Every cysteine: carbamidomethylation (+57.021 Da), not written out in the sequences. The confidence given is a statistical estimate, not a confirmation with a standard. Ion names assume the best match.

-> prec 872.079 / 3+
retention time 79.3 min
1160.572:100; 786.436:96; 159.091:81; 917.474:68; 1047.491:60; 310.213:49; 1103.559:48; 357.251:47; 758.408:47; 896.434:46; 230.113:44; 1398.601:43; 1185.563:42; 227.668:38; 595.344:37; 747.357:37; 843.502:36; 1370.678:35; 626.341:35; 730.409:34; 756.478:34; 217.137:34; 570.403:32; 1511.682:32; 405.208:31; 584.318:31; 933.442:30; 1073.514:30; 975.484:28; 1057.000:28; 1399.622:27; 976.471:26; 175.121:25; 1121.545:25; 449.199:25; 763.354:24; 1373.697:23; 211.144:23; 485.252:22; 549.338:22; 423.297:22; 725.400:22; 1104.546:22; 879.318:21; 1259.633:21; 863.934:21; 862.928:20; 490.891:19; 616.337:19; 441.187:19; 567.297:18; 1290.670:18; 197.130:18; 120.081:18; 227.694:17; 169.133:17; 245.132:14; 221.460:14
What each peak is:
ion	m/z
y8	786.436
immonium W	159.091
y9	917.474
y10	1103.559
y3	357.251
y16^2+	896.434
b12	1398.601
y21^2+	1185.563
a2	217.137
b13	1511.682
y18^2+	975.484
y19^2+	1057.000
b2	245.132
What it could be:
#1 LMEQYGTPNNIDIWMGGVSEPLK with a sodium ion in place of a proton (+21.982 Da); the site is not settled (prob. 40%)
#2 anything else (prob. 60%)
Observed mass: 2613.215 Da

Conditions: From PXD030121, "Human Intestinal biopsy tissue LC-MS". Species of origin: Homo sapiens. Proteins were digested with trypsin. Instrument used: Orbitrap Exploris 480. Fragmentation used: HCD.